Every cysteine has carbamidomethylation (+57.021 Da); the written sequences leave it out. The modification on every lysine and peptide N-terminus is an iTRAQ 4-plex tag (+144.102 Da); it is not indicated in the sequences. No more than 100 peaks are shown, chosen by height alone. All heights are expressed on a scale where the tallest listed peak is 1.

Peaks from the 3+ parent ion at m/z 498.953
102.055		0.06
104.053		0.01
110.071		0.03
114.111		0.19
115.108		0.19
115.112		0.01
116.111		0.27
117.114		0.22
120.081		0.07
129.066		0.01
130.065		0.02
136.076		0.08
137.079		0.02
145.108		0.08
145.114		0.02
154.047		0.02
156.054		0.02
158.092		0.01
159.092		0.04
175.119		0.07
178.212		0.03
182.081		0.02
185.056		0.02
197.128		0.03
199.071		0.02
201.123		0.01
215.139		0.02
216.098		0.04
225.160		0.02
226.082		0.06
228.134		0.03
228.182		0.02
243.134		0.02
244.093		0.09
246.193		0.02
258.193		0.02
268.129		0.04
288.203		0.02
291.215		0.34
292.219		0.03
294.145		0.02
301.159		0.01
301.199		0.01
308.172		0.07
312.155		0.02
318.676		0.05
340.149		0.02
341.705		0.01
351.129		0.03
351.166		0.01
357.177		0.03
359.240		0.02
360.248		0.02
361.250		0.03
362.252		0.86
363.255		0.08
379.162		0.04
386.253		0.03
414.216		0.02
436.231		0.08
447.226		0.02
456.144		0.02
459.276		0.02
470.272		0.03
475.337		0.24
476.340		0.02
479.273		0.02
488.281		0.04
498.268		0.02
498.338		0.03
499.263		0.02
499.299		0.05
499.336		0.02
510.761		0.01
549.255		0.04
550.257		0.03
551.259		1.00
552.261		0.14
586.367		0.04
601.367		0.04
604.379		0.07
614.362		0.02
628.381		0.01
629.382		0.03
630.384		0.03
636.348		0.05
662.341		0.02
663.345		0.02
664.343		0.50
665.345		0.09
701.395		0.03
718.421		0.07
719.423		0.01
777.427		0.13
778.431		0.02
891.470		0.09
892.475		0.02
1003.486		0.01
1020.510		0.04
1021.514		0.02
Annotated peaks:
551.26	b3
362.25	y2
664.34	b4
291.22	y1
116.11	tag reporter
475.34	y3
117.11	tag reporter
114.11	tag reporter
115.11	tag reporter
552.26	b3 M+1
777.43	b5
891.47	b6
665.35	b4 M+1
244.09	int. QD
363.26	y2 M+1
145.11	tag ion
436.23	b2
136.08	imm(Y)
604.38	y4
308.17	b1
718.42	y5
102.06	imm(E)
636.35	a4
1020.51	b7
216.10	int. QD-CO
586.37	y4-H2O
357.18	int. QDI
228.13	int. LN
701.40	y5-NH3
292.22	y1 M+1
778.43	b5 M+1
215.14	int. EI-CO
1021.51	b7 M+1
243.13	int. EI
476.34	y3 M+1
137.08	imm(Y) M+1
892.48	b6 M+1
1003.49	b7-NH3
719.42	y5 M+1
115.11	tag reporter
ID: YQDILNEIAK [99%]
Modified residues: only the fixed ones
Molecular formula: C62[13C]6H111N15[15N]2O20
Monoisotopic mass: 1493.8333 Da
Protein: Ras GTPase-activating-like protein IQGAP2 (Iqgap2, Q3UQ44)
Location: 1393-1402
Organism: Mus musculus
Neutral mass: 1493.837 Da

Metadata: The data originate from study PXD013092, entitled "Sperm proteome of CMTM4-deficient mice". The sample was sourced from Mus musculus. The sample: material: sperm; itraq mix: Cmtm4 knockout and wild type. Proteins were digested with trypsin. Measured on Q Exactive.